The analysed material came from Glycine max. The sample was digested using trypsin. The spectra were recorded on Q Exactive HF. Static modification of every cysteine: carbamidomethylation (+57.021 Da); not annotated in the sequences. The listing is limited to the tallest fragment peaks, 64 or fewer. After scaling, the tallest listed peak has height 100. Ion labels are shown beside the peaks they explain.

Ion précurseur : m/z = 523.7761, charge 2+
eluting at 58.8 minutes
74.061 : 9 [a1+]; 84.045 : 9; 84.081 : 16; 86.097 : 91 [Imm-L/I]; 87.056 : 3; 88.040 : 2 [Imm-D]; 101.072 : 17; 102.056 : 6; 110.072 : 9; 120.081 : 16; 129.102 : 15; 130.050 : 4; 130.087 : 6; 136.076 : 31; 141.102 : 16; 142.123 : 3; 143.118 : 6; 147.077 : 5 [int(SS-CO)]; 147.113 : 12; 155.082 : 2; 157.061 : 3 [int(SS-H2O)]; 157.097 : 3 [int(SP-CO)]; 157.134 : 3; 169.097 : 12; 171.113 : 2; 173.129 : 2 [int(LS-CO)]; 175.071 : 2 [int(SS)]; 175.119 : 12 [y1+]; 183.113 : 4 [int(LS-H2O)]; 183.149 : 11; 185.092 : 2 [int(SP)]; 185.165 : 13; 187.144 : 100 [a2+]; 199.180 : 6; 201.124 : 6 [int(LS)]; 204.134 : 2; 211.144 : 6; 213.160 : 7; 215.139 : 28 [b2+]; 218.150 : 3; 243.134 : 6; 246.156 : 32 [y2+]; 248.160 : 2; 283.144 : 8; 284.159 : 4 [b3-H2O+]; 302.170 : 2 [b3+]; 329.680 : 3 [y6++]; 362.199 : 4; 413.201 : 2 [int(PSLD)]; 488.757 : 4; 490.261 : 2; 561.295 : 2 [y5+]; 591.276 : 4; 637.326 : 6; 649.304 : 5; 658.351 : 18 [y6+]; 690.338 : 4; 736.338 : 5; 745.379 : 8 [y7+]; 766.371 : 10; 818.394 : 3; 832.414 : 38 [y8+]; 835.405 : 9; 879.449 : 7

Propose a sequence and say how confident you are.
TLSSPSLDAR
Chance of being right: 0.99

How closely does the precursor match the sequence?
m/z calculated: 523.7775. Resulting error: -2.6 ppm.

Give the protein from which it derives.
Importin N-terminal domain-containing protein (LOC100818831, I1KPN2), residues 100 to 109 (not unique: other genes encoding it, 1).

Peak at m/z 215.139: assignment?
Assignment for m/z 215.139: b2+, i.e. the first 2 residues (TL), charge 1+.